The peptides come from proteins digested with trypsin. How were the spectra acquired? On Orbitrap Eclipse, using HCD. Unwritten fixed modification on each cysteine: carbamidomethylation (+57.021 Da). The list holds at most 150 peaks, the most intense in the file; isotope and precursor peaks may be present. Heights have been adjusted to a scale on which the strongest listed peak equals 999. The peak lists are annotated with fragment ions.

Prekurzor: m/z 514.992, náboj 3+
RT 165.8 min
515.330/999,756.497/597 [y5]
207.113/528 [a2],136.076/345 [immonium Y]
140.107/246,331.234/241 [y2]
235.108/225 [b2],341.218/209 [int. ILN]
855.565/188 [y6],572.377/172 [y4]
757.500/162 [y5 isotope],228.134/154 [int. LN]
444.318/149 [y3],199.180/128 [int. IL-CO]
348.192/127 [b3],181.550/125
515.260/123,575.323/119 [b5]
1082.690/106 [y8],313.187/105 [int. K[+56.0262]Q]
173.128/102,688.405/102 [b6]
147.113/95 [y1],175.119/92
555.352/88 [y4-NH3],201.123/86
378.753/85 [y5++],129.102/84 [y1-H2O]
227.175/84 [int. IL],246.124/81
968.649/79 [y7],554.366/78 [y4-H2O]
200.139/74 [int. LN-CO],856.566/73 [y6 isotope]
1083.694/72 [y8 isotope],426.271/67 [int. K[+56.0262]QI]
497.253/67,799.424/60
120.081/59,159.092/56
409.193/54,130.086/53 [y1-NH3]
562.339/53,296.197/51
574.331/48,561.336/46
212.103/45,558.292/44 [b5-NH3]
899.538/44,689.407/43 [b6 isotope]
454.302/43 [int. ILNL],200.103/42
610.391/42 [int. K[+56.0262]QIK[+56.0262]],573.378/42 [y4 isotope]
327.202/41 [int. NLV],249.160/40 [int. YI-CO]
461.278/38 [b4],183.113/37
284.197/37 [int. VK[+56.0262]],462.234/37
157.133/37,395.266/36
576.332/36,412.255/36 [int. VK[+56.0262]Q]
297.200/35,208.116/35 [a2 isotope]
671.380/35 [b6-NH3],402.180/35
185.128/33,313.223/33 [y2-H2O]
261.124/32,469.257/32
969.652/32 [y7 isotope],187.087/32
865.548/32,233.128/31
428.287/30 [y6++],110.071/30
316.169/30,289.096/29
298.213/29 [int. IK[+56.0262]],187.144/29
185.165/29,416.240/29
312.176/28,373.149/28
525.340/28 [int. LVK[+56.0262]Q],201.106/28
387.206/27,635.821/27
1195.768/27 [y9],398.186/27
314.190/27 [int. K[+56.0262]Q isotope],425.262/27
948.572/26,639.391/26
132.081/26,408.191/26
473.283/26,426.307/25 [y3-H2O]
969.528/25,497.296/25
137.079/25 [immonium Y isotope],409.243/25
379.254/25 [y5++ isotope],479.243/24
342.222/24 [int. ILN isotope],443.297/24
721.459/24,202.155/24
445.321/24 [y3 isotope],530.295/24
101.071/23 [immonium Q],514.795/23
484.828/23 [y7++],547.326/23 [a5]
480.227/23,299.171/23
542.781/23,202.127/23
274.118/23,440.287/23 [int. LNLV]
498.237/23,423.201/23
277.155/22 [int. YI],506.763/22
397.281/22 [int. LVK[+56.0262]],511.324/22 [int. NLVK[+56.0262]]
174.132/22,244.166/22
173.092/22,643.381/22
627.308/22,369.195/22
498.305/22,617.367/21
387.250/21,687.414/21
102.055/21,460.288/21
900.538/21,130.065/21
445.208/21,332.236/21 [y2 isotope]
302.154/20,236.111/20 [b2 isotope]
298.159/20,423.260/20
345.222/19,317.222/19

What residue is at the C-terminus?
K, that is, lysine.

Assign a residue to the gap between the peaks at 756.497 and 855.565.
Between the peaks lies a gap of 99.068, matching valine (V), for which the residue mass is 99.068.

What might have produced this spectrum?
AYILNLVK[+56.0262]QIK[+56.0262]K
Chance of being right: 90%

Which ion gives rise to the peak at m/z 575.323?
m/z 575.323 represents b5, namely the first 5 residues (AYILN), charge 1+.

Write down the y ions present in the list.
y1, y2, y3, y4, y5, y6, y7, y8 and y9.

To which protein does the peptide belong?
T-complex protein 1 subunit delta (CCT4, P50991, Homo sapiens), residues 281 to 292.

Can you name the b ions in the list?
b2, b3, b4, b5 and b6.